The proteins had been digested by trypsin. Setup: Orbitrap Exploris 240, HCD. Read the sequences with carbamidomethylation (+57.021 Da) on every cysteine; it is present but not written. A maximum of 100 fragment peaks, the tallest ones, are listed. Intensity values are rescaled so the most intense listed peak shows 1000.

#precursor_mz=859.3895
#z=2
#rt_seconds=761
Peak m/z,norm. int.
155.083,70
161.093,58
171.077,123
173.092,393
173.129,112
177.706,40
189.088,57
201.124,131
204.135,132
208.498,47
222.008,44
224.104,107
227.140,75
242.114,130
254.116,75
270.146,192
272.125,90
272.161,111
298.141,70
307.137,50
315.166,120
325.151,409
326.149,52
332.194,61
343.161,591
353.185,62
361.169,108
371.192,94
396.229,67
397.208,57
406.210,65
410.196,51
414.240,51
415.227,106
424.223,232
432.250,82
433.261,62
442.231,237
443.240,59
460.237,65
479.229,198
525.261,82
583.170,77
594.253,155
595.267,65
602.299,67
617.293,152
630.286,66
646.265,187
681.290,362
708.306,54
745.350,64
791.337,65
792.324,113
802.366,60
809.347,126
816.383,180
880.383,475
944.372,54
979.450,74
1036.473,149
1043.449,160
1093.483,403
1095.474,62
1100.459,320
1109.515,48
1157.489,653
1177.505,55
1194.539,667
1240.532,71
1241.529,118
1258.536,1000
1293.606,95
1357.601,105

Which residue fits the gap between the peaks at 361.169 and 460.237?
A gap of 99.068 fits valine (V), residue mass 99.068.

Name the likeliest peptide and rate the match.
ATSTVTGGYAQSDM(+15.99)QGK, probability 99%

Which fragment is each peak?
y2 = 204.14, y3 = 332.19, y4 = 479.23, y5 = 594.25, y6 = 681.29, y7 = 809.35, y8 = 880.38, y9 = 1043.45, y10 = 1100.46, y11 = 1157.49, y12 = 1258.54, y13 = 1357.60, b2 = 173.09, b4 = 361.17, b5 = 460.24, y3-NH3 = 315.17, y4-CH4SO = 415.23, y6-CH4SO = 617.29, y7-CH4SO = 745.35, y7-H2O = 791.34, y7-NH3 = 792.32, y8-CH4SO = 816.38, y9-CH4SO = 979.45, y10-CH4SO = 1036.47, y12-CH4SO = 1194.54, y12-H2O = 1240.53, y13-CH4SO = 1293.61, b2-H2O = 155.08, b3-H2O = 242.11, b4-H2O = 343.16, b5-H2O = 442.23, TS-CO internal = 161.09, TS-H2O internal = 171.08, TV-CO internal = 173.13, TS internal = 189.09, TV internal = 201.12

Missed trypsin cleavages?
None were missed.

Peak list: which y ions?
y2, y3, y4, y5, y6, y7, y8, y9, y10, y11, y12 and y13.

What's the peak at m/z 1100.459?
m/z 1100.459 is due to y10, that is, the last 10 residues (GYAQSDMQGK), charge 1+.

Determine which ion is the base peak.
What appears at m/z 1258.536 is y12, namely the last 12 residues (TGGYAQSDMQGK), charge 1+.